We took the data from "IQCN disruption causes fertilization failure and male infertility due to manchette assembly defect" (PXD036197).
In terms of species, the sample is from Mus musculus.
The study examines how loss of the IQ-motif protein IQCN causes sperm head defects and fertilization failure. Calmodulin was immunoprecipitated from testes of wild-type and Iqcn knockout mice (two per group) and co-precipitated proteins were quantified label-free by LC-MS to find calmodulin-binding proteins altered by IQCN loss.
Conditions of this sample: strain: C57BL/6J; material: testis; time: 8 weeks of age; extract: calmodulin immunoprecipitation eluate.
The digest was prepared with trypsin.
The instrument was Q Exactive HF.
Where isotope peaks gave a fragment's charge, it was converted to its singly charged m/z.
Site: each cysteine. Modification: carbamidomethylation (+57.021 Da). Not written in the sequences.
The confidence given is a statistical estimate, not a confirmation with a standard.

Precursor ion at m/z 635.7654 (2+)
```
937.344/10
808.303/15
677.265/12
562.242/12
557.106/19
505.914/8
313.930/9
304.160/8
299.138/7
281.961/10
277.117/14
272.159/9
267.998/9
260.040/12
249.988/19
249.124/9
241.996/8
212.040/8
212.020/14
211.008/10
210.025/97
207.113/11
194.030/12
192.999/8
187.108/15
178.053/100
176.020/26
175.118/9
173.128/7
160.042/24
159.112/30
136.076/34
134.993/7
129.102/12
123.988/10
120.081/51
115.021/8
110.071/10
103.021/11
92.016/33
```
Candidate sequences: {"VSFEMDEEER": "99%"}
PTMs: none
Calculated mass: 1269.5183 Da
Mass error: -1.6 ppm
Share of listed intensity explained: 22%
Species: Mus musculus
Measured neutral mass: 1269.516 Da
Labelled peaks: 120.081 is F immonium, 159.112 is a2, 808.303 is y6, 187.108 is b2, 562.242 is y4, 677.265 is y5, 937.344 is y7, 175.118 is y1, 304.160 is y2